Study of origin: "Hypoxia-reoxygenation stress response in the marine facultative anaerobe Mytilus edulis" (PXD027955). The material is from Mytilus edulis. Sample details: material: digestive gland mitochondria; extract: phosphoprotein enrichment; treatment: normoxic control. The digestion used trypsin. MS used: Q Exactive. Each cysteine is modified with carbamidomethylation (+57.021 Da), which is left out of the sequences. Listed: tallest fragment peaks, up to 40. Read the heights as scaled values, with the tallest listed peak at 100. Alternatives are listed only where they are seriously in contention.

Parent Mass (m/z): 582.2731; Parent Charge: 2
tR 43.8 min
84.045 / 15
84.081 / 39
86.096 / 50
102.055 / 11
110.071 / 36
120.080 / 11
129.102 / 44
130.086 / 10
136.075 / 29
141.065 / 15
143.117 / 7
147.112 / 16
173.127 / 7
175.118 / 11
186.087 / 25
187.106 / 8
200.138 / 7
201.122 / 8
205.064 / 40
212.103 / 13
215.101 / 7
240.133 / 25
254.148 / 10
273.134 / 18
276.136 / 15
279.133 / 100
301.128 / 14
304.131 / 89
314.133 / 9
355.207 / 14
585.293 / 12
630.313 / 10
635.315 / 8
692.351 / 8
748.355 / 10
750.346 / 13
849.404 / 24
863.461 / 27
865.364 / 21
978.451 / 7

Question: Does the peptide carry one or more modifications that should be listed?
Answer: No reportable modification.

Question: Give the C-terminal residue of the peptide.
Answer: It is lysine (K).

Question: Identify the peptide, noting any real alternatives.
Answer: ANIDDGTCGLK [99%]

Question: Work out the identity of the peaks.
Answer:
- y1, 147.112
- y6, 635.315
- y7, 750.346
- y8, 865.364
- y9, 978.451
- b2, 186.087
- y1-18, 129.102
- y1-17, 130.086
- imm K-17, 84.081
- imm L/I, 86.096

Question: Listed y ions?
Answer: y1, y6, y7, y8 and y9.

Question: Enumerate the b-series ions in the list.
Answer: b2.

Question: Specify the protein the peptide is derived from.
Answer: MACPF domain-containing protein (MEDL_29514, A0A8S3SBE6), residues 373 to 383 (shared; other genes: 1).